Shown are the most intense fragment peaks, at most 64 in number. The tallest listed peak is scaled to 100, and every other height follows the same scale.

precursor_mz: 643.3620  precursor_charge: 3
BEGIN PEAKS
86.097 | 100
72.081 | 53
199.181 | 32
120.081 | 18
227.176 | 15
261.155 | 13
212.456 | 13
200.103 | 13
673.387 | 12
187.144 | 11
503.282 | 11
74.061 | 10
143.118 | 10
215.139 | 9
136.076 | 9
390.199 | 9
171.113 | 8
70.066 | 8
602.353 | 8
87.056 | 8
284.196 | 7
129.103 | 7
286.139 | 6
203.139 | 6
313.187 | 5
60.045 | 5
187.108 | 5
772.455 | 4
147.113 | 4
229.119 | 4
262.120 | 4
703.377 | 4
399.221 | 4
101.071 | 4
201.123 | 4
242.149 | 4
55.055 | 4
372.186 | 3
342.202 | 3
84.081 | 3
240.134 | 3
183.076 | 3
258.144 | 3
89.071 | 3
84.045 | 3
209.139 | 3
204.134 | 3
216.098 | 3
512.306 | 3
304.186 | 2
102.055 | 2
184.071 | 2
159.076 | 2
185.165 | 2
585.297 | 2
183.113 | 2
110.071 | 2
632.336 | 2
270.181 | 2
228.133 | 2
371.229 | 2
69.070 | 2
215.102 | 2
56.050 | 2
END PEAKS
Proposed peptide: IIGIDLGTTNSAVAVLEGGK (99%)
Modifications: none | Molecular formula: C84H146N22O29 | Monoisotopic mass: 1927.0626 Da | Explained intensity: 72% | Measured neutral mass: 1927.064 Da
Annotation:
60.045 Imm-S
72.081 Imm-V
74.061 y1^2
84.045 Imm-E-H2O
84.081 Imm-K-NH3
86.097 Imm-L/I
87.056 Imm-N
102.055 Imm-E
129.103 y1-H2O
143.118 internal IG-CO
147.113 y1
159.076 internal GT
171.113 internal IG
187.108 y2-NH3
199.181 a2
201.123 internal ID-CO
204.134 y2
216.098 internal TN
227.176 b2
229.119 internal ID
240.134 internal SAV-H2O
242.149 internal AVA
258.144 internal SAV
261.155 y3
270.181 internal VAV
284.196 b3
286.139 internal GID
342.202 internal IDL
372.186 y4-H2O
390.199 y4
399.221 internal IGID
503.282 y5
512.306 b5
602.353 y6
673.387 y7
772.455 y8

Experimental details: Organism: Fructobacillus tropaeoli. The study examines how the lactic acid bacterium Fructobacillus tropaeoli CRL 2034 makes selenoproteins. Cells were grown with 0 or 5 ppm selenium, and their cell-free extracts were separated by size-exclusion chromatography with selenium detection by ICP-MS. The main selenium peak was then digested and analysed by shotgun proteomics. Protease used: trypsin. Acquisition: HCD on Q Exactive HF.